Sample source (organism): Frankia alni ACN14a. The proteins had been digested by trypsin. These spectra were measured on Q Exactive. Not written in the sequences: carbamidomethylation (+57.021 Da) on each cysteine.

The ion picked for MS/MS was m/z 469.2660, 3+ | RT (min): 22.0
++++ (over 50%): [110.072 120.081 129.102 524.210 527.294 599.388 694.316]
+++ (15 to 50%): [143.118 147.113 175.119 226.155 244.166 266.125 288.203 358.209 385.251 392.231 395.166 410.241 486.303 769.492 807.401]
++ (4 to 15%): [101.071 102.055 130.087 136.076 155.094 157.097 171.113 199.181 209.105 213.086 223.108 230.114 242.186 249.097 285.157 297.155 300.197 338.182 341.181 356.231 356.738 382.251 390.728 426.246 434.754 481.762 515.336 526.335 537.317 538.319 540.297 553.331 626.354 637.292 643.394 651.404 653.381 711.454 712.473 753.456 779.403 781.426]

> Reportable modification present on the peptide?
No, nothing to report.

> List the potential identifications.
HQEELGLIKNPK
Match confidence: high

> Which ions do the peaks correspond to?
ion	m/z
immonium Q	101.071
immonium E	102.055
immonium H	110.072
y1-H2O+	129.102
y1-NH3+	130.087
int LG-CO	143.118
y1+	147.113
int LG	171.113
y2-H2O+	226.155
int IK	242.186
y2+	244.166
b2-NH3+	249.097
b2+	266.125
y5++	300.197
y3-NH3+	341.181
int IKN	356.231
y6++	356.738
y3+	358.209
y7++	385.251
b3+	395.166
y4+	486.303
b4+	524.210
y5+	599.388
y11-NH3++	626.354
b5+	637.292
b6+	694.316
y6+	712.473
y7+	769.492
a7+	779.403
b7+	807.401

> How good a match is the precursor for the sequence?
Expected m/z 469.2648; deviation +2.6 ppm.

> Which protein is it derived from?
Conserved membrane protein (FRAAL5770, Q0RDR4), residues 280 to 291.

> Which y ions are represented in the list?
y1, y2, y3, y4, y5, y6 and y7.

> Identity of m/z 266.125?
That's b2+ at m/z 266.125, in other words the first 2 residues (HQ), charge 1+.